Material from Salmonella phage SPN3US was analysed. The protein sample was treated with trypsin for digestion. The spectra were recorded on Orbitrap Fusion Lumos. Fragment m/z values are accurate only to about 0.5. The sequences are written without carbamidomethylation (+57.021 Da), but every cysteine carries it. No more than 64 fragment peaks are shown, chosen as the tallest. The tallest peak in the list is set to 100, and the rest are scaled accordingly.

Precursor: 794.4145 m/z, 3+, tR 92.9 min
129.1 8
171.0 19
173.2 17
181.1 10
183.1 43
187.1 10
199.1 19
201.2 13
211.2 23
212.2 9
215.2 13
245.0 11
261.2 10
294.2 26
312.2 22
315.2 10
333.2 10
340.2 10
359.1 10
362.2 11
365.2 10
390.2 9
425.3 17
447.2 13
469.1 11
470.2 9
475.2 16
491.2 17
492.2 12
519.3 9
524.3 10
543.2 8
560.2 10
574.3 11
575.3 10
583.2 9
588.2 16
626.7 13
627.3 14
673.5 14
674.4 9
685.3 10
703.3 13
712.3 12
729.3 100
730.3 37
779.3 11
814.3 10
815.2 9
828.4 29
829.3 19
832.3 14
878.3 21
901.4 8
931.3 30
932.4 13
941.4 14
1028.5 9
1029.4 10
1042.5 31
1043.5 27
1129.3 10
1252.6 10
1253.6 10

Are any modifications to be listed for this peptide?
No, none to report.

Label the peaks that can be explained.
  261.2 y2+
  362.2 b4+
  365.2 y6++
  390.2 y3+
  475.2 b5+
  519.3 y4+
  560.2 a6+
  588.2 b6+
  627.3 y11++
  685.3 b7-H2O+
  703.3 b7+
  729.3 y6+
  730.3 y6+ isotope
  814.3 b8-H2O+
  828.4 y7+
  829.3 y7+ isotope
  832.3 b8+
  931.3 b9+
  932.4 b9+ isotope
  941.4 y8+
  1028.5 b10+
  1042.5 y9+
  1252.6 y11+

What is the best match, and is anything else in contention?
CSGGLIDEVPTPITIVPLEENK (prob. 99%)

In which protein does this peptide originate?
Lipoprotein (SPN3US_0159, G5DEQ2), residues 142 to 163.